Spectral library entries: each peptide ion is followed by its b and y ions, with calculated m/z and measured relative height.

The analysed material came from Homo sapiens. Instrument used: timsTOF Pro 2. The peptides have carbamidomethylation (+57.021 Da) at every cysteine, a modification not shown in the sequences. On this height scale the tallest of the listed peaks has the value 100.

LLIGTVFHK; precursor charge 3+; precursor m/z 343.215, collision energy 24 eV
284.172|75 y2,
401.235|80 y7 2+,
431.240|67 y3,
530.309|48 y4,
631.356|48 y5,
688.378|100 y6,
801.462|43 y7

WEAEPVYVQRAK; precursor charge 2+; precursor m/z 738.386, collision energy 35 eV
316.129|28 b2,
387.166|7 b3,
502.310|19 y4,
516.209|25 b4,
601.378|16 y5,
712.330|7 b6,
764.441|14 y6,
863.510|9 y7,
875.393|35 b7,
960.562|100 y8,
1089.605|14 y9,
1160.642|8 y10

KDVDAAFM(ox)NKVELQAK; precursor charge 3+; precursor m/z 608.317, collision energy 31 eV
343.198|54 b3,
458.225|47 b4,
459.293|62 y4,
465.274|57 y8 2+,
529.262|76 b5,
588.335|54 y5,
600.299|63 b6,
682.829|66 b12 2+,
683.363|41 y12 2+,
687.404|48 y6,
739.371|24 b13 2+,
740.877|73 y13 2+,
790.411|67 y14 2+,
815.499|26 y7,
838.919|58 b15 2+,
847.925|100 y15 2+,
894.403|15 b8,
929.541|62 y8,
1008.445|41 b9,
1136.541|8 b10,
1223.645|20 y10,
1477.736|28 b13